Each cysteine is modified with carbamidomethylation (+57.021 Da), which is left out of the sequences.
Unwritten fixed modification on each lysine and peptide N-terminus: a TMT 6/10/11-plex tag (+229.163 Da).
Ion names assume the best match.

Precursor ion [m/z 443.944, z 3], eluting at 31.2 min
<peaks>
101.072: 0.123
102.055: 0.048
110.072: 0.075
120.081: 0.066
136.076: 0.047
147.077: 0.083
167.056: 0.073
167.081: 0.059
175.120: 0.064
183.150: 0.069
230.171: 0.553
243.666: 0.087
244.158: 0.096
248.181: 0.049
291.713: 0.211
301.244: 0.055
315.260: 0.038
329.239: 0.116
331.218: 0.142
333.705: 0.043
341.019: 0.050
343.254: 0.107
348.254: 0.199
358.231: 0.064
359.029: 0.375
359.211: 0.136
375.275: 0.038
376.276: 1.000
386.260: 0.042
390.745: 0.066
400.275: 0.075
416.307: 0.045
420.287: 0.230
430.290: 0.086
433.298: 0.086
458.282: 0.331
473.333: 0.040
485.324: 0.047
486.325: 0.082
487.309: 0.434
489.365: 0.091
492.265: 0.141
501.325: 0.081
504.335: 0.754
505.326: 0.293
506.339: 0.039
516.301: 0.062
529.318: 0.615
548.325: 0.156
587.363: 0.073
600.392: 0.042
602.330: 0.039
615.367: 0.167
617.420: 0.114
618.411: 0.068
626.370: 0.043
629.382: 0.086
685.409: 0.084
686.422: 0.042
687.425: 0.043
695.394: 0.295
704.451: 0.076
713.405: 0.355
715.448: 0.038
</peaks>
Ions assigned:
imm. Q 101.072
imm. E 102.055
whole tag 230.171
y2-NH3²⁺ 244.158
a1 301.244
b1 329.239
y1 376.276
a2 430.290
b2 458.282
y2-H2O 486.325
y2-NH3 487.309
a3 501.325
y2 504.335
b3 529.318
y3-NH3 600.392
y3 617.420
b4 626.370
a5 685.409
y4-NH3 687.425
b5-H2O 695.394
y4 704.451
b5 713.405
Matches:
#1 VEAPSLQK (confidence 99%)
Calculated monoisotopic mass: 1328.8069 Da
Explained intensity: 58%
Cleavages seen: 7 of 7
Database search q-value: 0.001
Protein: G protein-regulated inducer of neurite outgrowth 1 (Gprin1, A0A8I6AJM0)
Measured neutral mass: 1328.810 Da

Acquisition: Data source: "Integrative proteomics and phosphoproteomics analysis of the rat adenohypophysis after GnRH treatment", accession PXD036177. The material is from Rattus norvegicus. Sample details: material: adenohypophysis; multiplexed conditions: negative control and GnRH (gonadorelin) treated. Enzymatic digestion was performed using trypsin. Data were collected with HCD fragmentation on Q Exactive HF.